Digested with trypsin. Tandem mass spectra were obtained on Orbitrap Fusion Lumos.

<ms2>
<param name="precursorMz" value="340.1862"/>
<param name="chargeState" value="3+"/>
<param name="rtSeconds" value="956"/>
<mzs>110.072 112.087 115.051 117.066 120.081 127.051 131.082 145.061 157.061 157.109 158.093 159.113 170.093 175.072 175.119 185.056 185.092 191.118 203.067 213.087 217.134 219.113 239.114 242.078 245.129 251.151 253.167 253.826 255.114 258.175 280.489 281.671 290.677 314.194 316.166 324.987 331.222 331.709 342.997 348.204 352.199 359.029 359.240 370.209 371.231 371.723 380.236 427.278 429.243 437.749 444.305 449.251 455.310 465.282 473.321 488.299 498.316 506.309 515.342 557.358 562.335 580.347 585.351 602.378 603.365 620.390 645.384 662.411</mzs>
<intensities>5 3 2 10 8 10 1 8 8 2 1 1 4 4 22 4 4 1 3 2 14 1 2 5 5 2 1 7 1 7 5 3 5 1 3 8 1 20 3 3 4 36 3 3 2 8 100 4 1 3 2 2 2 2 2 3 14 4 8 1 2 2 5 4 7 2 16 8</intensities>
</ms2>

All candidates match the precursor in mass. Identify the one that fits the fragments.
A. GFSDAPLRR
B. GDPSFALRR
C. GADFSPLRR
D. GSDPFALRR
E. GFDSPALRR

Candidate D: GSDPFALRR. Matches among the b and y ions: 3 for A, 7 for B, 3 for C, 10 for D and 5 for E.

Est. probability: 99%
Fragment ions: 175.119 [y1] | 331.222 [y2] | 444.305 [y3] | 515.342 [y4] | 258.175 [y4++] | 662.411 [y5] | 331.709 [y5++] | 380.236 [y6++] | 253.826 [y6+++] | 437.749 [y7++] | 145.061 [b2] | 157.109 [y1-H2O] | 158.093 [y1-NH3] | 314.194 [y2-NH3] | 427.278 [y3-NH3] | 498.316 [y4-NH3] | 645.384 [y5-NH3] | 371.723 [y6-NH3++] | 127.051 [b2-H2O] | 242.078 [b3-H2O] | 117.066 [a2] | 175.072 [SD-CO internal] | 185.056 [SD-H2O internal] | 185.092 [DP-CO internal] | 191.118 [FA-CO internal] | 203.067 [SD internal] | 213.087 [DP internal] | 217.134 [PF-CO internal] | 219.113 [FA internal] | 245.129 [PF internal] | 316.166 [PFA internal] | 488.299 [FALR internal] | 585.351 [PFALR internal] | 112.087 [immonium R-NH3] | 120.081 [immonium F]